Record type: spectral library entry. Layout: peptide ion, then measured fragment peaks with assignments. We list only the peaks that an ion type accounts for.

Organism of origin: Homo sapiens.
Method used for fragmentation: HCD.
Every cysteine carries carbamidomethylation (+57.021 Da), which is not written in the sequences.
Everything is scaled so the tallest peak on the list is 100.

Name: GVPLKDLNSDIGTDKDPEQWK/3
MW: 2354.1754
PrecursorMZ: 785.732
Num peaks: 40
101.071 6 imm. Q
129.102 100 a2
130.086 8 y1-NH3
147.113 15 y1
157.097 14 b2
159.091 15 imm. W
183.149 33 internal PL-CO
211.144 19 internal PL
244.128 5 internal KD
254.149 11 b3
333.191 23 y2
339.239 17 internal PLK
355.160 7 internal PEQ
444.223 4 y3-NH3
454.267 8 internal PLKD
461.252 6 y3
465.736 4 y7 2+
567.348 4 internal PLKDL
573.772 4 y9 2+
602.285 7 y10 2+
658.827 23 y11 2+
687.346 71 y5
701.351 9 y18 3+
733.702 72 y19 3+
802.374 11 y6
816.874 5 y14 2+
834.923 6 b16 2+
873.417 9 y15 2+
883.451 16 b17 2+
921.918 4 y16-H2O 2+
930.470 7 y7
930.933 22 y16 2+
986.473 6 y17-NH3 2+
994.980 24 y17 2+
1039.548 8 b10
1045.497 5 y8
1051.523 9 y18 2+
1100.054 19 y19 2+
1146.529 4 y9
1203.562 17 y10
Match probability: 99%

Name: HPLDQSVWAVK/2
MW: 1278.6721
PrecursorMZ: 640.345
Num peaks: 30
110.072 33 imm. H
129.103 13 y1-H2O
130.087 10 y1-NH3
147.113 23 y1
159.092 13 imm. W
183.149 10 internal PL-CO
211.145 8 internal PL
235.120 92 b2
246.181 15 y2
317.219 10 y3
326.171 3 internal PLD
330.193 18 b3-H2O
445.220 3 b4-H2O
454.231 3 internal PLDQ
503.301 10 y4
517.760 3 b9 2+
571.816 29 y10 2+
631.340 100 parent-H2O 2+
759.382 9 b7-H2O
777.394 7 b7
817.460 9 y7
932.484 21 y8
945.453 6 b8-H2O
963.469 5 b8
1016.496 13 b9-H2O
1034.511 11 b9
1045.570 51 y9
1115.569 9 b10-H2O
1133.577 8 b10
1142.623 24 y10
Match probability: 99%

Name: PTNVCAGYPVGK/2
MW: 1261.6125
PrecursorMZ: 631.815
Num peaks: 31
129.102 45 y1-H2O
130.086 17 y1-NH3
136.075 40 imm. Y
147.112 27 y1
169.133 10 internal PV-CO
171.112 41 a2
181.097 13 b2-H2O
186.123 22 y2-H2O
197.128 8 internal PV
199.107 26 b2
204.134 53 y2
216.098 12 internal TN
254.149 6 internal PVG
289.097 5 internal CAG
295.140 23 b3-H2O
303.203 5 y3
313.150 39 b3
382.247 7 y4-H2O
384.224 20 a4
400.254 100 y4
412.217 17 b4
452.160 5 internal CAGY
563.316 8 y5
620.343 18 y6
691.378 24 y7
700.309 5 b7
851.406 45 y8
863.367 10 b8
950.474 14 y9
1064.518 23 y10
1165.565 15 y11
Match probability: 99%

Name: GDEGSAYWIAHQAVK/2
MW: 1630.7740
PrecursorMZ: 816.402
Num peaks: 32
129.103 17 y1-H2O
130.087 13 y1-NH3
136.077 17 imm. Y
147.114 28 y1
159.093 11 imm. W
173.058 25 b2
187.073 12 internal EG
246.184 18 y2
266.128 7 internal HQ
302.101 15 b3
317.221 13 y3
337.165 11 internal AHQ
445.280 29 y4
499.181 23 b6-H2O
517.192 17 b6
582.341 44 y5
593.825 11 y10 2+
637.339 13 y11 2+
653.378 100 y6
662.253 14 b7-H2O
665.854 18 y12 2+
680.258 13 b7
730.376 15 y13 2+
766.462 72 y7
807.895 12 parent-NH3 2+
866.341 10 b8
952.549 96 y8
1115.611 72 y9
1186.655 23 y10
1273.665 11 y11
1330.712 14 y12
1386.620 6 b13
Match probability: 99%